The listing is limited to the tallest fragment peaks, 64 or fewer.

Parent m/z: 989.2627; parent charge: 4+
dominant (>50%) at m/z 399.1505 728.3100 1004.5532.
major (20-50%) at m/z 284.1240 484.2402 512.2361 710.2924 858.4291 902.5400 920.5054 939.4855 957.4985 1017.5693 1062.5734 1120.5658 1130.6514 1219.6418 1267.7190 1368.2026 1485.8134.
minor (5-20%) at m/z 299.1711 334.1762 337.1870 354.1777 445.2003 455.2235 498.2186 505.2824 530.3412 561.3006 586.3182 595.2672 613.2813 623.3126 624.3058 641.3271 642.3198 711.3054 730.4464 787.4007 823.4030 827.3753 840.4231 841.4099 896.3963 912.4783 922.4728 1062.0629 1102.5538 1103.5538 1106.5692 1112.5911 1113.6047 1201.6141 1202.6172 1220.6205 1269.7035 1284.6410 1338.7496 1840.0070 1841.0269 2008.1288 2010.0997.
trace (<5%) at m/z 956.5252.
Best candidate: NGSITSVQAVYVPADDLTDPAPASVFAHLDATTVLNRK, probability 90%
Modifications: none; Calculated monoisotopic mass: 3953.0171 Da; Precursor error: +1.2 ppm; Share of listed intensity explained: 72%; Bond coverage: 17 of 37; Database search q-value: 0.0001; Organism: Helicobacter pylori; Precursor neutral mass: 3953.022 Da; Residues the ladder does not order: N1-Q8, P13-L17, P20-A21, P22-V25, A31-T32, T33-V34, L35-K38
Peaks accounted for:
* 284.12 = internal PAD
* 299.17 = internal VQA
* 334.18 = internal AVY
* 337.19 = internal PAPA
* 354.18 = b4-H2O
* 399.15 = internal PADD
* 455.22 = b5-H2O
* 512.24 = internal PADDL
* 530.34 = y4
* 613.28 = internal PADDLT
* 641.33 = b7-H2O
* 642.32 = b7-NH3
* 730.45 = y6
* 787.40 = b8
* 840.42 = b9-H2O
* 841.41 = b9-NH3
* 858.43 = b9
* 902.54 = y8
* 912.48 = y26^3+
* 920.51 = y17^2+
* 939.49 = b10-H2O
* 957.50 = b10
* 1004.55 = y19^2+
* 1017.57 = y9
* 1062.06 = y20^2+
* 1062.57 = y20^2+ M+1
* 1102.55 = b11-H2O
* 1103.55 = b11-NH3
* 1112.59 = y21^2+
* 1120.57 = b11
* 1130.65 = y10
* 1201.61 = b12-H2O
* 1202.62 = b12-NH3
* 1219.64 = b12
* 1267.72 = y11
* 1338.75 = y12
* 1368.20 = y26^2+
* 1485.81 = y13
* 1840.01 = y17
* 2008.13 = y19

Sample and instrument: The sample: organism: Helicobacter pylori. Digestion of the proteins employed trypsin.